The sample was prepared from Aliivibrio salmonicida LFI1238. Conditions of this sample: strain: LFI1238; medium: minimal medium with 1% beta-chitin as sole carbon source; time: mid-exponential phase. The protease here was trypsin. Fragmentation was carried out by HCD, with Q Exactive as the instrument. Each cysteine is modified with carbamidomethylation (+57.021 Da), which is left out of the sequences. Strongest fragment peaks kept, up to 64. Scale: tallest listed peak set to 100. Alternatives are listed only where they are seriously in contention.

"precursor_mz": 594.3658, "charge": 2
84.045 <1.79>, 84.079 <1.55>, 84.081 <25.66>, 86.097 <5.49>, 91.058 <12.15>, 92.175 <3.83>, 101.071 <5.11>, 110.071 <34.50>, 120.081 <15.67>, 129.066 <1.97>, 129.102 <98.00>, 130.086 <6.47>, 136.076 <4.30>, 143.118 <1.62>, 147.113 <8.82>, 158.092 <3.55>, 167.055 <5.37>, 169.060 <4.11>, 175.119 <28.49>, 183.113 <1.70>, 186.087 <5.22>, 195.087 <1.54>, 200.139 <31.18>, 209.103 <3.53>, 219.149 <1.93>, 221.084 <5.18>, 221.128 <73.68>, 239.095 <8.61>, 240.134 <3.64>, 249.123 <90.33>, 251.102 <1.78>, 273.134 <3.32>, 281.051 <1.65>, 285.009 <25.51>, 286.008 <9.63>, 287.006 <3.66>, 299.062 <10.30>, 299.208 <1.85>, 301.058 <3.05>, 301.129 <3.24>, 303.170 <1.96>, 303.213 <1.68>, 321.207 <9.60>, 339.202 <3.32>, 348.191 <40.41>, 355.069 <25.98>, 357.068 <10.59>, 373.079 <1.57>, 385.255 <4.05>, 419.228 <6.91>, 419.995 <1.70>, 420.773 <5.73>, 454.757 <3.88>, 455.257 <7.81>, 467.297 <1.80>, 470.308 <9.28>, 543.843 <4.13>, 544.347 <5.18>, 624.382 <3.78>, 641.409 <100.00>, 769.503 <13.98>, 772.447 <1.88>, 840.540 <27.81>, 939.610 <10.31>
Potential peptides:
- TFVAKPAAVKR	high
Modified residues: none
Elemental formula: C55H94N16O13
Measured neutral mass: 1186.717 Da
Stretches of unproven order: P6-V9
Peak annotations:
84.045 <1.79> ?, 84.079 <1.55> ?, 84.081 <25.66> Imm-K-NH3, 86.097 <5.49> ?, 91.058 <12.15> ?, 92.175 <3.83> ?, 101.071 <5.11> ?, 110.071 <34.50> ?, 120.081 <15.67> Imm-F, 129.066 <1.97> ?, 129.102 <98.00> ?, 130.086 <6.47> ?, 136.076 <4.30> ?, 143.118 <1.62> ?, 147.113 <8.82> ?, 158.092 <3.55> y1-NH3, 167.055 <5.37> ?, 169.060 <4.11> ?, 175.119 <28.49> y1, 183.113 <1.70> ?, 186.087 <5.22> ?, 195.087 <1.54> ?, 200.139 <31.18> AK internal, 209.103 <3.53> ?, 219.149 <1.93> ?, 221.084 <5.18> ?, 221.128 <73.68> a2, 239.095 <8.61> ?, 240.134 <3.64> PAA internal, 249.123 <90.33> b2, 251.102 <1.78> ?, 273.134 <3.32> ?, 281.051 <1.65> ?, 285.009 <25.51> ?, 286.008 <9.63> ?, 287.006 <3.66> ?, 299.062 <10.30> ?, 299.208 <1.85> VAK internal, 301.058 <3.05> ?, 301.129 <3.24> ?, 303.170 <1.96> ?, 303.213 <1.68> y2, 321.207 <9.60> y6²⁺, 339.202 <3.32> PAAV internal, 348.191 <40.41> b3, 355.069 <25.98> ?, 357.068 <10.59> ?, 373.079 <1.57> ?, 385.255 <4.05> y7²⁺, 419.228 <6.91> b4, 419.995 <1.70> ?, 420.773 <5.73> y8²⁺, 454.757 <3.88> ?, 455.257 <7.81> ?, 467.297 <1.80> PAAVK internal, 470.308 <9.28> y9²⁺, 543.843 <4.13> y10²⁺, 544.347 <5.18> y10²⁺ iso1, 624.382 <3.78> y6-NH3, 641.409 <100.00> y6, 769.503 <13.98> y7, 772.447 <1.88> ?, 840.540 <27.81> y8, 939.610 <10.31> y9